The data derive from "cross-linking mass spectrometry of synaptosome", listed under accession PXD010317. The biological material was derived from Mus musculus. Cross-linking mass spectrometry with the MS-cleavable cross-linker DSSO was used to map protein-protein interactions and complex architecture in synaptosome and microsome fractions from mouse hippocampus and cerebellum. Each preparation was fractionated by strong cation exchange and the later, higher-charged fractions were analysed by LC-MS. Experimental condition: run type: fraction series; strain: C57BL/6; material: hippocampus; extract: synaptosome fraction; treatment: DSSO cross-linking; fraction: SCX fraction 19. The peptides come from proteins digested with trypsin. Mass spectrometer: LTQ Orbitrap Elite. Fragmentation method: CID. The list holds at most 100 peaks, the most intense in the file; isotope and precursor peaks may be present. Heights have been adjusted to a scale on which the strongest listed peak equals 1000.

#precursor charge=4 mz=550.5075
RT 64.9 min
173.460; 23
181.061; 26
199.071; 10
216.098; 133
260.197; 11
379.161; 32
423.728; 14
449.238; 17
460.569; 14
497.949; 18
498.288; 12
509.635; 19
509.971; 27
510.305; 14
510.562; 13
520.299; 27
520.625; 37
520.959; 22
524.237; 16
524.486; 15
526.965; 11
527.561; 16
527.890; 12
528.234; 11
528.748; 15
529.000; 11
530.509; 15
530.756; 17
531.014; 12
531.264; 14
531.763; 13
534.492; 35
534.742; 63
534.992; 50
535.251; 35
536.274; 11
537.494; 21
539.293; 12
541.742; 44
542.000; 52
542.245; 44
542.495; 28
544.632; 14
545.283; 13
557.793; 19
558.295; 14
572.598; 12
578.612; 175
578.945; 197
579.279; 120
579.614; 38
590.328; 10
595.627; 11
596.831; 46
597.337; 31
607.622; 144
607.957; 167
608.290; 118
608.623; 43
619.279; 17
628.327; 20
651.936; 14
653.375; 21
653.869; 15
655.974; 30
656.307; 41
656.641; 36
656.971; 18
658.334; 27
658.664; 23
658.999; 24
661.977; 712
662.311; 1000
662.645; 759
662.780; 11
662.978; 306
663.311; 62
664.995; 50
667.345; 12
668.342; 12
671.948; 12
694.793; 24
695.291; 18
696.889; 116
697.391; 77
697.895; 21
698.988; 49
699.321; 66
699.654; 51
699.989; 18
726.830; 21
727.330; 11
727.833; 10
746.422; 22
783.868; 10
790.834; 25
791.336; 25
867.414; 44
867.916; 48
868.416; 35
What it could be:
1) SQYSPAIEGHC[+57.0215]NNIHC[+57.0215]LAK | highly likely, 85%
Modified residues: carbamidomethylation on C11 and carbamidomethylation on C16 | Formula: C92H143N29O30S2 | From protein: Nck-associated protein 1 (Nckap1, P28660) | Taxon: Mus musculus | Peptide ends: one end was not made by the enzyme | Residues the ladder does not order: P5-I7, G9-I14, H15-K19
Peaks accounted for:
  628.327 y5+
  662.311 y11++
  726.830 y12++ +E
  867.414 y15++ +PAI
  578.612 y15+++
  607.622 y16+++ +S
  661.977 y17+++ +Y
  528.748 y18++++ +Q
  216.098 b2+ +SQ
  379.161 b3+ +Y
  199.071 b2-NH3+
  529.000 y18++++ 13C
  578.945 y15+++ 13C
  579.279 y15+++ 13C2
  579.614 y15+++ 13C3
  607.957 y16+++ 13C
  608.290 y16+++ 13C2
  608.623 y16+++ 13C3
  727.330 y12++ 13C
  727.833 y12++ 13C2
  867.916 y15++ 13C
  868.416 y15++ 13C2